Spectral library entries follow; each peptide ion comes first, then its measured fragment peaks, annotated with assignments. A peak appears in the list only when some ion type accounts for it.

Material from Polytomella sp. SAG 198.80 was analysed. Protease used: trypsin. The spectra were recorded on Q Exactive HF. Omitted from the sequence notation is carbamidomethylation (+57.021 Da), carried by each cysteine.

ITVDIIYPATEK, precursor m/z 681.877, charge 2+
129.1019(214) y1-18
197.1278(86) b2-18
215.1382(88) b2
316.1499(83) internal TVD
377.2004(77) y3
429.2303(143) b4
527.2813(106) y5-18
545.2913(999) y5
690.3449(135) y6-18
708.3521(707) y6
821.4355(536) y7
1049.5491(527) y9
1148.6143(248) y10
Probability correct: 0.99